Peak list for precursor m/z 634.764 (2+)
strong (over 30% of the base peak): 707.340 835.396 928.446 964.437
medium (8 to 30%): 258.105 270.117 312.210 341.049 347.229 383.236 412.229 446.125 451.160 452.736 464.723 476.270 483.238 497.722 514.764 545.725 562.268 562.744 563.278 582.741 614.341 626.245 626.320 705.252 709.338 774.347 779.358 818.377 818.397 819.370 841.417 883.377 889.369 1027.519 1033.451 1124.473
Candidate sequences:
1. (+57.02)-SC(+57.02)EQAC(+57.02)ESLK, probability 0.85
Theoretical neutral mass: 1267.5173 Da; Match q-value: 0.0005; Species: Homo sapiens; Residues the ladder does not order: A5-C6, S8-K10
Peaks accounted for:
347.23 y3
476.27 y4
562.74 y9++
626.25 prec-NH3++
707.34 y6
818.38 y7-NH3
835.40 y7
964.44 y8
1124.47 y9

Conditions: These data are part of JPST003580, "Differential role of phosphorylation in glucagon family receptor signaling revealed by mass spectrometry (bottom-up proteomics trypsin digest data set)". In terms of species, the sample is from Homo sapiens. Experimental condition: strain: FreeStyle 293-F; material: cells; treatment: vehicle (DMSO); time: 10 min. Digestion of the proteins employed trypsin.